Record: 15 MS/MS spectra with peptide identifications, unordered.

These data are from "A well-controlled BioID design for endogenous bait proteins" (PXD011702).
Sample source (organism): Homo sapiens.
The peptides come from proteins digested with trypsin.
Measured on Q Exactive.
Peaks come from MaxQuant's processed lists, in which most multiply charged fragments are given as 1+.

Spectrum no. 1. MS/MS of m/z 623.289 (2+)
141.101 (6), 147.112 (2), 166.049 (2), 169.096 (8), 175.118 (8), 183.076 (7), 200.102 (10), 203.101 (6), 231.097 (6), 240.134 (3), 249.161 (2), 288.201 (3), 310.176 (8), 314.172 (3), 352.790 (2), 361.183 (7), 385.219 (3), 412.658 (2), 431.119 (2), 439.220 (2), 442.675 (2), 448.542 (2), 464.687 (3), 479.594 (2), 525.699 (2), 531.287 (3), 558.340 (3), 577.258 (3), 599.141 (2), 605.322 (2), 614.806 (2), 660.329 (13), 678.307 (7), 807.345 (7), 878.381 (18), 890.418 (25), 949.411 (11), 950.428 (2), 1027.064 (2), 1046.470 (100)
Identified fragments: int PA-CO (141.101), int PA (169.096), y1 (175.118), b2-NH3 (183.076), b2 (200.102), int TT (203.101), int ET (231.097), int PAA (240.134), y3 (361.183), y5 (577.258), y6 (678.307), y7 (807.345), y8 (878.381), y9 (949.411), y10 (1046.470)
Best candidate: AQPAAETTDGER
Conf.: very strong, 99%
Next best: n/a
Formula: C49H80N16O22
Intensity explained: 69%

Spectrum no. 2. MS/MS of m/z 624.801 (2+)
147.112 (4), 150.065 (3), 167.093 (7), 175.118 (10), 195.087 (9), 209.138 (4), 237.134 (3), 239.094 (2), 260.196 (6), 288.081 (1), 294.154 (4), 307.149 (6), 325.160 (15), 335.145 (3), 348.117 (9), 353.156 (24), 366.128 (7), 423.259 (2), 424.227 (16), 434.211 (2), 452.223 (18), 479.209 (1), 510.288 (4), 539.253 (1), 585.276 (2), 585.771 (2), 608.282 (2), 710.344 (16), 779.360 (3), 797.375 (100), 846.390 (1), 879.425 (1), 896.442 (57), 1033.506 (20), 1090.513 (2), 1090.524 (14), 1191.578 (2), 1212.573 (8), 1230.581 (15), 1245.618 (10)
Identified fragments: int GH-CO (167.093), y1 (175.118), int GH (195.087), int HV-CO (209.138), int HV (237.134), int GHV (294.154), a4 (325.160), b4-H2O (335.145), b4 (353.156), a5 (424.227), b5-H2O (434.211), b5 (452.223), b6 (539.253), b7-H2O (608.282), y6 (710.344), y7-H2O (779.360), y7 (797.375), y8-NH3 (879.425), y8 (896.442), y9 (1033.506), y10 (1090.524), y11 (1191.578)
Best candidate: GTGHVSSGYVER
Conf.: very strong, 99%
Next best: n/a
Formula: C52H81N17O19
Intensity explained: 80%

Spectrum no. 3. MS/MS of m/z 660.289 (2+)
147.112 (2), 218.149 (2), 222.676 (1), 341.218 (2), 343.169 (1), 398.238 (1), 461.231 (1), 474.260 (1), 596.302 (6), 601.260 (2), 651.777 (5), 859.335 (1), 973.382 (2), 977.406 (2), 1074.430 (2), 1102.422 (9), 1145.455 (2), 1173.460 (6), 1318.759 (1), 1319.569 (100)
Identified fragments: y1 (147.112), y2 (218.149), b3 (343.169), y4 (461.231), b5 (601.260), p-NH3^2 (651.777), b7 (859.335), b8 (973.382), y8 (977.406), y9-H2O (1074.430), b9 (1102.422), y10-H2O (1145.455), b10 (1173.460), p (1319.569)
Best candidate: RADEEEENEAK
Conf.: very strong, 99%
Next best: n/a
Formula: C51H82N16O25
Intensity explained: 92%

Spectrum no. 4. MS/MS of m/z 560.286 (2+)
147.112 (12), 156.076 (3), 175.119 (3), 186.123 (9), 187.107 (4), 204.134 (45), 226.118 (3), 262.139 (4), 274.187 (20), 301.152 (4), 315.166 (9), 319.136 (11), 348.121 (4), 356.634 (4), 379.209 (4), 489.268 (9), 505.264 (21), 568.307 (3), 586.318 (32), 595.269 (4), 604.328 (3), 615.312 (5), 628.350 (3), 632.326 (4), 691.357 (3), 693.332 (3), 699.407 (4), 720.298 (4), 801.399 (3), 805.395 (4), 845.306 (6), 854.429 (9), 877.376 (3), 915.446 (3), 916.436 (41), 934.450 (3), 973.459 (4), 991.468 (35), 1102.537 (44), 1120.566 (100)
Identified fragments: y1 (147.112), b2 (186.123), y2-NH3 (187.107), y2 (204.134), y3-H2O (301.152), b3 (315.166), y5 (505.264), y6-H2O (586.318), y6 (604.328), b6 (615.312), y7 (691.357), b8 (801.399), y8 (805.395), b9 (916.436), y9 (934.450), b10 (973.459), y10 (991.468)
Best candidate: KGENSVSVDGK
Conf.: very strong, 99%
Next best: n/a
Formula: C45H78N14O19
Intensity explained: 48%

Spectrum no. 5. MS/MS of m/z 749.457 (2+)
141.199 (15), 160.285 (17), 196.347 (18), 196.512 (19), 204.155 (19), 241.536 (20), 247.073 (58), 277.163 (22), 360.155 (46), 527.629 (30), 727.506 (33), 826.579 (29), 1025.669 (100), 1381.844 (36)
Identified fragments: b2 (247.073), b3 (360.155), y6 (727.506), y7 (826.579), y9 (1025.669)
Best candidate: MDILAQVLQILLK
Conf.: strong, 90%
Next best: n/a
Formula: C69H124N16O18S
Intensity explained: 58%

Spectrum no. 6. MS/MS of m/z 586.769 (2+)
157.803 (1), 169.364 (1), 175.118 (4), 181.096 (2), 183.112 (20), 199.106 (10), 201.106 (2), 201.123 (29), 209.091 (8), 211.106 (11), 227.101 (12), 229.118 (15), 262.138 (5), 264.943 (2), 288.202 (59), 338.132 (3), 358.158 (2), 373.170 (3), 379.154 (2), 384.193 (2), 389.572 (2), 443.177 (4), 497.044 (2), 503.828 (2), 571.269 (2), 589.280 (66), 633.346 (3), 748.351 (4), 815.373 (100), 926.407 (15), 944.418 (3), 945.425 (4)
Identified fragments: int PT-H2O (181.096), int PT (199.106), a2 (201.123), int EP-H2O (209.091), b2-H2O (211.106), int EP (227.101), b2 (229.118), y2 (262.138), b3 (358.158), y3-H2O (373.170), int PTED (443.177), y5-H2O (571.269), y5 (589.280), y7 (815.373), y8-H2O (926.407), y8 (944.418)
Best candidate: EVEPEPTEDK
Conf.: strong, 90%
Next best: n/a
Formula: C49H77N11O22
Intensity explained: 71%

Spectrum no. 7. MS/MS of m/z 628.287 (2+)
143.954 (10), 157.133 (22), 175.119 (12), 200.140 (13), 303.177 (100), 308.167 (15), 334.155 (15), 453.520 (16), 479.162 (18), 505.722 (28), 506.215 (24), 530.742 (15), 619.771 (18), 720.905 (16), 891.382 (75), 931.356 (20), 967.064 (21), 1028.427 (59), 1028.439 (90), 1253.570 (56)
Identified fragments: y1 (175.119), a2 (200.140), y2 (303.177), y8-H2O^2 (505.722), y8-NH3^2 (506.215), p-NH3^2 (619.771), y7 (891.382), y8 (1028.439)
Best candidate: NIHTNEEDQR
Conf.: strong, 90%
Next best: n/a
Formula: C49H78N18O21
Intensity explained: 56%

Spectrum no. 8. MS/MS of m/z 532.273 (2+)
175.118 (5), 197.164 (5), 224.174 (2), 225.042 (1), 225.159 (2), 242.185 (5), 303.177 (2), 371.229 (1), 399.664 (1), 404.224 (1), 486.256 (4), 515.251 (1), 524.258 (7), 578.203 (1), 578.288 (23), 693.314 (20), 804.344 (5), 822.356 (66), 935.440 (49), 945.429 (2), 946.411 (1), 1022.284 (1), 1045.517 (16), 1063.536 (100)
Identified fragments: y1 (175.118), b2-H2O (224.174), b2-NH3 (225.159), b2 (242.185), y2 (303.177), b3 (371.229), y3 (404.224), b4 (486.256), y5 (578.288), y6 (693.314), y7-H2O (804.344), y7 (822.356), y8 (935.440), p (1063.536)
Best candidate: KLEDSSTQR
Conf.: very strong, 99%
Next best: n/a
Formula: C42H74N14O18
Intensity explained: 89%

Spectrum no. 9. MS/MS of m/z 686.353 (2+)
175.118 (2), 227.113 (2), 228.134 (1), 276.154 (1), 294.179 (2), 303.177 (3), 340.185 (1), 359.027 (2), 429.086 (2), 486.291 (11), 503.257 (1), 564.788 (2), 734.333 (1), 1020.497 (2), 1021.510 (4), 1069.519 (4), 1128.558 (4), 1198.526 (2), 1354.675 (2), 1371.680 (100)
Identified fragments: y1 (175.118), b2-NH3 (227.113), y2 (303.177), y4 (503.257), y10^2 (564.788), b10 (1069.519), y10 (1128.558)
Best candidate: SRPQGLTEAEQR
Conf.: strong, 90%
Next best: n/a
Formula: C55H94N20O21
Intensity explained: 12%

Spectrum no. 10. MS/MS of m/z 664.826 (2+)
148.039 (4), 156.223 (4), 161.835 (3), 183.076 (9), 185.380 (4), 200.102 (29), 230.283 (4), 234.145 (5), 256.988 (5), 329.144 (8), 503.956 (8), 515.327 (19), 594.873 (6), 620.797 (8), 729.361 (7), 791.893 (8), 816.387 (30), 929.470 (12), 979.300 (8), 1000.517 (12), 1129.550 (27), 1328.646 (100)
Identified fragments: b2-NH3 (183.076), b2 (200.102), y2 (234.145), b3 (329.144), y11-NH3^2 (620.797), y6 (729.361), y7 (816.387), y8 (929.470), y9 (1000.517), y10 (1129.550), p (1328.646)
Best candidate: AQEALSHTEQSK
Conf.: very strong, 99%
Next best: n/a
Formula: C54H89N17O22
Intensity explained: 77%

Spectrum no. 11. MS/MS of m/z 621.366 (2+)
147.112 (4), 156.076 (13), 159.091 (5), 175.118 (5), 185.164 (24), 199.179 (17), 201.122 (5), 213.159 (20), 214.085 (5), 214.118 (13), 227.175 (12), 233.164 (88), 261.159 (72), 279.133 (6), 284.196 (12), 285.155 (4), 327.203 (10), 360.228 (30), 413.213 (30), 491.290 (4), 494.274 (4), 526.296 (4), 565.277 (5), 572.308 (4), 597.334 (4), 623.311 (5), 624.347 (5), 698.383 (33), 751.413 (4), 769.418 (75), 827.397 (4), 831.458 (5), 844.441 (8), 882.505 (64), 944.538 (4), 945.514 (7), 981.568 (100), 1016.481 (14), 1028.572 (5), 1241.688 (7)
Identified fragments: y1 (147.112), int IV-CO (185.164), int IV (213.159), a2 (233.164), b2 (261.159), int VLA (284.196), b3 (360.228), y3 (413.213), y9^2 (491.290), y4 (526.296), y5 (597.334), y6 (698.383), y7-H2O (751.413), y7 (769.418), y8 (882.505), y9 (981.568)
Best candidate: FIVLATALHEK
Conf.: very strong, 99%
Next best: n/a
Formula: C59H96N14O15
Intensity explained: 77%

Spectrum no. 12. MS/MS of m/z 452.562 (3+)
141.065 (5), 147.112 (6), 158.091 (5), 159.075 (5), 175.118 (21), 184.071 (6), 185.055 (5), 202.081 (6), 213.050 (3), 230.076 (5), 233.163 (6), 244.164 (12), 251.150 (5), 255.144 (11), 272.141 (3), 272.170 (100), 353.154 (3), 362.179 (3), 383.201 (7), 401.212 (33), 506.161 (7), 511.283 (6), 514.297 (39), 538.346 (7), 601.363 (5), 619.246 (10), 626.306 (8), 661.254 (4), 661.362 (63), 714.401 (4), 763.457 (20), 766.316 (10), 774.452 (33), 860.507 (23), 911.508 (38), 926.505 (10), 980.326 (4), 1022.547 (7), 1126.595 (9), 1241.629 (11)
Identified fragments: y1-NH3 (158.091), y1 (175.118), a2 (202.081), b2-NH3 (213.050), b2 (230.076), int HL (251.150), y2-NH3 (255.144), y2 (272.170), int SQH (353.154), y3-H2O (383.201), y3 (401.212), y8-H2O^2 (511.283), y4 (514.297), y5 (661.362), y6 (774.452), y7 (911.508), y9 (1126.595), y10 (1241.629)
Best candidate: NDSQHLFIEPR
Conf.: very strong, 99%
Next best: n/a
Formula: C59H90N18O19
Intensity explained: 70%

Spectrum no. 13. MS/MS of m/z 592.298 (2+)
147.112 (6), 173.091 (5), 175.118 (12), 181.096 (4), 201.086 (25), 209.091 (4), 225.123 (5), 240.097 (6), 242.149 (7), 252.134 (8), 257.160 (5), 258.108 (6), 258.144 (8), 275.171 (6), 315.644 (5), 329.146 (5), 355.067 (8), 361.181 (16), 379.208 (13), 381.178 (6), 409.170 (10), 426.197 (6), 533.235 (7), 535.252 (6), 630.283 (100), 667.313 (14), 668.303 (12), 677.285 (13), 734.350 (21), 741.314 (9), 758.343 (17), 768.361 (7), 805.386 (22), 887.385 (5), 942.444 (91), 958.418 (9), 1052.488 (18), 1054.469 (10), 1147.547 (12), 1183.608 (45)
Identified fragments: y1 (147.112), b2-NH3 (225.123), b2 (242.149), y2-H2O (257.160), y2-NH3 (258.144), y2 (275.171), b3 (379.208), y4 (535.252), y6 (734.350), y7 (805.386), y8 (942.444), y9-H2O (1052.488)
Best candidate: LQHAAQMEQK
Conf.: very strong, 99%
Next best: n/a
Formula: C49H82N16O16S
Intensity explained: 35%

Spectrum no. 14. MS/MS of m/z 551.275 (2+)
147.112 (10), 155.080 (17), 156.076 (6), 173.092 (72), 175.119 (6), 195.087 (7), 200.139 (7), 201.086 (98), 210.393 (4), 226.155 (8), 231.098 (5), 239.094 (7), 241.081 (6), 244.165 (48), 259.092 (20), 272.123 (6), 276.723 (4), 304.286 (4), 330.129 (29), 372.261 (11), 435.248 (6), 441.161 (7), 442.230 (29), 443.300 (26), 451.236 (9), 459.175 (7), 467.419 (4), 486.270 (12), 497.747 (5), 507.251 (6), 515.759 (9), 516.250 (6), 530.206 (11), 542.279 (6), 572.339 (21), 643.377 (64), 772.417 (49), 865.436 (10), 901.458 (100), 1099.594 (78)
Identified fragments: y1 (147.112), a2 (173.092), int AK (200.139), b2 (201.086), y2-H2O (226.155), int EE-CO (231.098), int EE-H2O (241.081), y2 (244.165), int EE (259.092), int AEA (272.123), b3 (330.129), y3 (372.261), b4-H2O (441.161), y8-H2O^2 (442.230), y4 (443.300), y8^2 (451.236), b4 (459.175), y9-NH3^2 (507.251), y9^2 (515.759), b5 (530.206), p-H2O^2 (542.279), y5 (572.339), y6 (643.377), y7 (772.417), y8 (901.458)
Best candidate: AEEEAEAKPK
Conf.: very strong, 99%
Next best: n/a
Formula: C46H76N12O19
Intensity explained: 79%

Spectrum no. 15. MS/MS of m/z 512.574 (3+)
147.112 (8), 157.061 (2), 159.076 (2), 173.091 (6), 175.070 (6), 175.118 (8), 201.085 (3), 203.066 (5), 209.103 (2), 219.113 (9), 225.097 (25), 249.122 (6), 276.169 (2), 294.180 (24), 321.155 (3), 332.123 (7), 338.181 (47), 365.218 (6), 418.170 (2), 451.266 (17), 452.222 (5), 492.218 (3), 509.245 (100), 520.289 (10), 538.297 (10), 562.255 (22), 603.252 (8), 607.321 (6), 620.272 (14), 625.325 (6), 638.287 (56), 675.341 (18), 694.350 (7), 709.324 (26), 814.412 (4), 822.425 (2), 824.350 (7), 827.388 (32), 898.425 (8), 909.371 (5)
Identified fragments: int SS-H2O (157.061), int AE-CO (173.091), int SS (175.070), y1 (175.118), int AE (201.085), int SD (203.066), b2 (225.097), y2-NH3 (321.155), b3 (338.181), b4 (451.266), y3 (452.222), y4-NH3 (492.218), y4 (509.245), b5-H2O (520.289), b5 (538.297), b6-H2O (607.321), y5-H2O (620.272), b6 (625.325), y5 (638.287), b7-H2O (694.350), y6 (709.324), y7 (824.350), b8 (827.388), b9 (898.425)
Best candidate: SHLLSSSDAEGNYR
Conf.: very strong, 99%
Next best: n/a
Formula: C63H98N20O25
Intensity explained: 76%